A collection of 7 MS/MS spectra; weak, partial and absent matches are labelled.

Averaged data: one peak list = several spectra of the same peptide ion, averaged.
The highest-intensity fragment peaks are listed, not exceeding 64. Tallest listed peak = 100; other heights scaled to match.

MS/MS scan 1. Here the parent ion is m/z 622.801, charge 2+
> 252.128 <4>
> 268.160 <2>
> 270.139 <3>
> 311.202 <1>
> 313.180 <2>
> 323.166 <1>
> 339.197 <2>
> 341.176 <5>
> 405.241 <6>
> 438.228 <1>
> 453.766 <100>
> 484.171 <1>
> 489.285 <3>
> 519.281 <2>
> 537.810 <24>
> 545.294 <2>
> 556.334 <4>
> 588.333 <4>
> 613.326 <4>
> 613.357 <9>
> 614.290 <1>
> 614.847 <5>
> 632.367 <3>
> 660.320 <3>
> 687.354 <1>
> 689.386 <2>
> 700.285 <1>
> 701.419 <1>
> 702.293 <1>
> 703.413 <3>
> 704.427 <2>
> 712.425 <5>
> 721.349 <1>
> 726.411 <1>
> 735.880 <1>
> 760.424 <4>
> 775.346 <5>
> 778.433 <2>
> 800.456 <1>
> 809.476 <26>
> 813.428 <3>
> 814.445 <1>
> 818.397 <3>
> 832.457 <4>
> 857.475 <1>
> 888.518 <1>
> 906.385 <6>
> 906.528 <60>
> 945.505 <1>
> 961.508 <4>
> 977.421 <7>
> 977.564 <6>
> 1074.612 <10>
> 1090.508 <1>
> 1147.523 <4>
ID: PGLAMDDIQER
Match probability: 0.90
Other candidates: none close
Chemical formula: C51H85N15O19S
Interpreted peaks:
> 252.128 <4> [?]
> 268.160 <2> [b(3)+]
> 270.139 <3> [?]
> 311.202 <1> [a(4)+]
> 313.180 <2> [?]
> 323.166 <1> [?]
> 339.197 <2> [b(4)+]
> 341.176 <5> [?]
> 405.241 <6> [?]
> 438.228 <1> [?]
> 453.766 <100> [?]
> 484.171 <1> [?]
> 489.285 <3> [?]
> 519.281 <2> [?]
> 537.810 <24> [?]
> 545.294 <2> [y(4)+]
> 556.334 <4> [?]
> 588.333 <4> [?]
> 613.326 <4> [?]
> 613.357 <9> [?]
> 614.290 <1> [?]
> 614.847 <5> [?]
> 632.367 <3> [?]
> 660.320 <3> [y(5)+]
> 687.354 <1> [?]
> 689.386 <2> [?]
> 700.285 <1> [b(7)+]
> 701.419 <1> [?]
> 702.293 <1> [?]
> 703.413 <3> [?]
> 704.427 <2> [?]
> 712.425 <5> [?]
> 721.349 <1> [?]
> 726.411 <1> [?]
> 735.880 <1> [?]
> 760.424 <4> [?]
> 775.346 <5> [y(6)+]
> 778.433 <2> [?]
> 800.456 <1> [?]
> 809.476 <26> [?]
> 813.428 <3> [?]
> 814.445 <1> [?]
> 818.397 <3> [?]
> 832.457 <4> [?]
> 857.475 <1> [?]
> 888.518 <1> [?]
> 906.385 <6> [y(7)+]
> 906.528 <60> [?]
> 945.505 <1> [?]
> 961.508 <4> [?]
> 977.421 <7> [y(8)+]
> 977.564 <6> [?]
> 1074.612 <10> [?]
> 1090.508 <1> [y(9)+]
> 1147.523 <4> [y(10)+]

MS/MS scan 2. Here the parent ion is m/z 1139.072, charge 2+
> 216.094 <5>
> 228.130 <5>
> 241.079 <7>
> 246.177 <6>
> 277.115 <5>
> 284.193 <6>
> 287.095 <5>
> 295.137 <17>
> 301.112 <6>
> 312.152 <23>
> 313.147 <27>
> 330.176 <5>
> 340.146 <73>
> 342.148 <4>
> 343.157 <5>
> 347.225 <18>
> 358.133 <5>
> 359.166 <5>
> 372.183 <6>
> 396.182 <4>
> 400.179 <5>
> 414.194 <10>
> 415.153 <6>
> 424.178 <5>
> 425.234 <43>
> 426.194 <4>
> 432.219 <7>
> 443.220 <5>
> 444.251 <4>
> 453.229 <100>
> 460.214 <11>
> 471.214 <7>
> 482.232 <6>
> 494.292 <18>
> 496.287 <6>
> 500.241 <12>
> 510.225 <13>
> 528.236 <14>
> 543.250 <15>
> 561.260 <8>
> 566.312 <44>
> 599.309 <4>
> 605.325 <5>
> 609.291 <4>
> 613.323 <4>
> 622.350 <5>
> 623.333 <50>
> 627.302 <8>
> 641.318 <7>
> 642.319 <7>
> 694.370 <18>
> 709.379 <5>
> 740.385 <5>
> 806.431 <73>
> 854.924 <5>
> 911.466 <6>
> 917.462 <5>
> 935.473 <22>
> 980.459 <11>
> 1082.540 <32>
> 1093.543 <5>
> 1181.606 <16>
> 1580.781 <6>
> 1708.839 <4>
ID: LPVWIFSGDFDSVC[+57.0215]PLPATR
Match probability: 0.60
Other candidates: another sequence or form (prob. 0.40)
Interpreted peaks:
> 216.094 <5> [?]
> 228.130 <5> [?]
> 241.079 <7> [?]
> 246.177 <6> [?]
> 277.115 <5> [?]
> 284.193 <6> [?]
> 287.095 <5> [?]
> 295.137 <17> [?]
> 301.112 <6> [?]
> 312.152 <23> [?]
> 313.147 <27> [?]
> 330.176 <5> [y(3)-NH3+]
> 340.146 <73> [?]
> 342.148 <4> [?]
> 343.157 <5> [?]
> 347.225 <18> [?]
> 358.133 <5> [?]
> 359.166 <5> [?]
> 372.183 <6> [?]
> 396.182 <4> [?]
> 400.179 <5> [?]
> 414.194 <10> [?]
> 415.153 <6> [?]
> 424.178 <5> [?]
> 425.234 <43> [?]
> 426.194 <4> [?]
> 432.219 <7> [?]
> 443.220 <5> [?]
> 444.251 <4> [y(4)+]
> 453.229 <100> [?]
> 460.214 <11> [?]
> 471.214 <7> [?]
> 482.232 <6> [?]
> 494.292 <18> [?]
> 496.287 <6> [b(4)+]
> 500.241 <12> [?]
> 510.225 <13> [?]
> 528.236 <14> [?]
> 543.250 <15> [?]
> 561.260 <8> [?]
> 566.312 <44> [?]
> 599.309 <4> [?]
> 605.325 <5> [?]
> 609.291 <4> [?]
> 613.323 <4> [?]
> 622.350 <5> [?]
> 623.333 <50> [?]
> 627.302 <8> [?]
> 641.318 <7> [?]
> 642.319 <7> [?]
> 694.370 <18> [?]
> 709.379 <5> [?]
> 740.385 <5> [?]
> 806.431 <73> [?]
> 854.924 <5> [?]
> 911.466 <6> [?]
> 917.462 <5> [?]
> 935.473 <22> [?]
> 980.459 <11> [?]
> 1082.540 <32> [y(19)++]
> 1093.543 <5> [?]
> 1181.606 <16> [?]
> 1580.781 <6> [?]
> 1708.839 <4> [?]

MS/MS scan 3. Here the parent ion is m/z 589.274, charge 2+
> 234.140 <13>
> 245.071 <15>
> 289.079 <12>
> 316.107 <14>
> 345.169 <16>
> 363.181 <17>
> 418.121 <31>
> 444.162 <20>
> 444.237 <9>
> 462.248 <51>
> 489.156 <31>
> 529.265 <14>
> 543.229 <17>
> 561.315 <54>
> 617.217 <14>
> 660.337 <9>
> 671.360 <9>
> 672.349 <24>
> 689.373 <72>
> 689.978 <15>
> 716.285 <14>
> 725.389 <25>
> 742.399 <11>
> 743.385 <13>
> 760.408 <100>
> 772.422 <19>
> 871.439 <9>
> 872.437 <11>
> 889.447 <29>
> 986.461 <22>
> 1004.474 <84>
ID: [+42.0106]-MDEAQVVESK
Match probability: 0.99
Other candidates: none close
Chemical formula: C48H80N12O20S
Interpreted peaks:
> 234.140 <13> [y(2)+]
> 245.071 <15> [internal DE]
> 289.079 <12> [b(2)+]
> 316.107 <14> [internal DEA]
> 345.169 <16> [y(3)-H2O+]
> 363.181 <17> [y(3)+]
> 418.121 <31> [b(3)+]
> 444.162 <20> [internal DEAQ]
> 444.237 <9> [y(4)-H2O+]
> 462.248 <51> [y(4)+]
> 489.156 <31> [b(4)+]
> 529.265 <14> [?]
> 543.229 <17> [?]
> 561.315 <54> [y(5)+]
> 617.217 <14> [b(5)+]
> 660.337 <9> [?]
> 671.360 <9> [y(6)-H2O+]
> 672.349 <24> [y(6)-NH3+]
> 689.373 <72> [y(6)+]
> 689.978 <15> [?]
> 716.285 <14> [b(6)+]
> 725.389 <25> [?]
> 742.399 <11> [y(7)-H2O+]
> 743.385 <13> [y(7)-NH3+]
> 760.408 <100> [y(7)+]
> 772.422 <19> [?]
> 871.439 <9> [y(8)-H2O+]
> 872.437 <11> [?]
> 889.447 <29> [y(8)+]
> 986.461 <22> [y(9)-H2O+]
> 1004.474 <84> [y(9)+]

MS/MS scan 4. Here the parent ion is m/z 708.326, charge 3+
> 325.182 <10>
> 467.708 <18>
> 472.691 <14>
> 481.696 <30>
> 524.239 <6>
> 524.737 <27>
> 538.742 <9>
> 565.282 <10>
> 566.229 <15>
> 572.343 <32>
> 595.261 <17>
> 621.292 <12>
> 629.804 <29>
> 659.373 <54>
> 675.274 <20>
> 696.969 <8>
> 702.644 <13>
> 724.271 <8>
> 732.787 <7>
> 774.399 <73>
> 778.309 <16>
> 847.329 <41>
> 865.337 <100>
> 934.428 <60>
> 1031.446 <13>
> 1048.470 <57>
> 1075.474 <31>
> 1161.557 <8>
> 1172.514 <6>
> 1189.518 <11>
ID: MAHPEPDSPLNC[+57.0215]DSGNLLR
Match probability: 0.99
Other candidates: none close
Chemical formula: C87H139N27O31S2
Interpreted peaks:
> 325.182 <10> [internal PLN]
> 467.708 <18> [?]
> 472.691 <14> [b(9)-H2O++]
> 481.696 <30> [b(9)++]
> 524.239 <6> [?]
> 524.737 <27> [y(9)++]
> 538.742 <9> [?]
> 565.282 <10> [?]
> 566.229 <15> [b(5)+]
> 572.343 <32> [y(5)+]
> 595.261 <17> [b(11)++]
> 621.292 <12> [y(11)-NH3++]
> 629.804 <29> [y(11)++]
> 659.373 <54> [y(6)+]
> 675.274 <20> [b(12)++]
> 696.969 <8> [?]
> 702.644 <13> [parent-NH3+++]
> 724.271 <8> [b(13)-NH3++]
> 732.787 <7> [b(13)++]
> 774.399 <73> [y(7)+]
> 778.309 <16> [b(7)+]
> 847.329 <41> [b(8)-H2O+]
> 865.337 <100> [b(8)+]
> 934.428 <60> [y(8)+]
> 1031.446 <13> [y(9)-NH3+]
> 1048.470 <57> [y(9)+]
> 1075.474 <31> [b(10)+]
> 1161.557 <8> [y(10)+]
> 1172.514 <6> [?]
> 1189.518 <11> [b(11)+]

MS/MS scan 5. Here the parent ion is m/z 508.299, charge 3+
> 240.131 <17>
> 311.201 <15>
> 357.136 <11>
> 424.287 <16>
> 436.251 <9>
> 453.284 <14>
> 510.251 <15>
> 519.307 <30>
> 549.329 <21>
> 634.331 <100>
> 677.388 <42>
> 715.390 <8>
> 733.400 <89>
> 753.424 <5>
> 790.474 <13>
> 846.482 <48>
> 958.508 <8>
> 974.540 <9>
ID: PAAVLPQLVDASTLK
Match probability: 0.85
Other candidates: another sequence or form (prob. 0.15)
Chemical formula: C69H119N17O21
Interpreted peaks:
> 240.131 <17> [b(3)+]
> 311.201 <15> [?]
> 357.136 <11> [?]
> 424.287 <16> [?]
> 436.251 <9> [?]
> 453.284 <14> [?]
> 510.251 <15> [?]
> 519.307 <30> [y(5)+]
> 549.329 <21> [b(6)+]
> 634.331 <100> [y(6)+]
> 677.388 <42> [b(7)+]
> 715.390 <8> [y(7)-H2O+]
> 733.400 <89> [y(7)+]
> 753.424 <5> [?]
> 790.474 <13> [b(8)+]
> 846.482 <48> [y(8)+]
> 958.508 <8> [?]
> 974.540 <9> [y(9)+]

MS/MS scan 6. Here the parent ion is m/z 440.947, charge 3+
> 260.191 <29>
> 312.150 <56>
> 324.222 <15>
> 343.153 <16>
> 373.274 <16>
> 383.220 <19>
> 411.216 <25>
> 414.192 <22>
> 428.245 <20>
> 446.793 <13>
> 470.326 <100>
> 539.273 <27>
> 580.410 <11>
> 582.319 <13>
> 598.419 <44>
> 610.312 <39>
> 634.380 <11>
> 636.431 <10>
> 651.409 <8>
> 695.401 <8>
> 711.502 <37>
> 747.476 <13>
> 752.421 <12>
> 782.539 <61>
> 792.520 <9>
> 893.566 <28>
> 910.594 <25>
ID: PVDVQALKPLLK
Match probability: 0.99
Other candidates: none close
Chemical formula: C62H109N15O16
Interpreted peaks:
> 260.191 <29> [y(2)+]
> 312.150 <56> [b(3)+]
> 324.222 <15> [internal PLL]
> 343.153 <16> [internal DVQ]
> 373.274 <16> [y(3)+]
> 383.220 <19> [a(4)+]
> 411.216 <25> [b(4)+]
> 414.192 <22> [internal DVQA]
> 428.245 <20> [?]
> 446.793 <13> [?]
> 470.326 <100> [y(4)+]
> 539.273 <27> [b(5)+]
> 580.410 <11> [?]
> 582.319 <13> [a(6)+]
> 598.419 <44> [y(5)+]
> 610.312 <39> [b(6)+]
> 634.380 <11> [?]
> 636.431 <10> [?]
> 651.409 <8> [?]
> 695.401 <8> [?]
> 711.502 <37> [y(6)+]
> 747.476 <13> [?]
> 752.421 <12> [?]
> 782.539 <61> [y(7)+]
> 792.520 <9> [?]
> 893.566 <28> [y(8)-NH3+]
> 910.594 <25> [y(8)+]

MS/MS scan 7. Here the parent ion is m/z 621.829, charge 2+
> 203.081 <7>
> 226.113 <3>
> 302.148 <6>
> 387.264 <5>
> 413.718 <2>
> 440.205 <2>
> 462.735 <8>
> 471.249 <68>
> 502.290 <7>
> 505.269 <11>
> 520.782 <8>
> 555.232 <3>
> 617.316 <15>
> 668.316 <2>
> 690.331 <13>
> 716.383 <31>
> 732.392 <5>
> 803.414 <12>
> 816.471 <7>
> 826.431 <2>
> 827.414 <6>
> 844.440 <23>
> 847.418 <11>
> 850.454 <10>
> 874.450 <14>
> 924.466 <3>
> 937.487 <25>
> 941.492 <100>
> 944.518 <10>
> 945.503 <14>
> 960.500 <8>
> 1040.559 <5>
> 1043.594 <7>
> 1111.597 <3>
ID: MAVPQVDDIVR
Match probability: 0.99
Other candidates: none close
Chemical formula: C53H91N15O17S
Interpreted peaks:
> 203.081 <7> [b(2)+]
> 226.113 <3> [internal PQ]
> 302.148 <6> [b(3)+]
> 387.264 <5> [y(3)+]
> 413.718 <2> [y(7)-H2O++]
> 440.205 <2> [internal PQVD]
> 462.735 <8> [y(8)-NH3++]
> 471.249 <68> [y(8)++]
> 502.290 <7> [y(4)+]
> 505.269 <11> [?]
> 520.782 <8> [y(9)++]
> 555.232 <3> [internal PQVDD]
> 617.316 <15> [y(5)+]
> 668.316 <2> [internal PQVDDI]
> 690.331 <13> [?]
> 716.383 <31> [y(6)+]
> 732.392 <5> [?]
> 803.414 <12> [?]
> 816.471 <7> [?]
> 826.431 <2> [y(7)-H2O+]
> 827.414 <6> [y(7)-NH3+]
> 844.440 <23> [y(7)+]
> 847.418 <11> [?]
> 850.454 <10> [?]
> 874.450 <14> [?]
> 924.466 <3> [y(8)-NH3+]
> 937.487 <25> [?]
> 941.492 <100> [y(8)+]
> 944.518 <10> [?]
> 945.503 <14> [?]
> 960.500 <8> [?]
> 1040.559 <5> [y(9)+]
> 1043.594 <7> [?]
> 1111.597 <3> [y(10)+]

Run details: Sample species: Zea mays. Fragmentation: CID.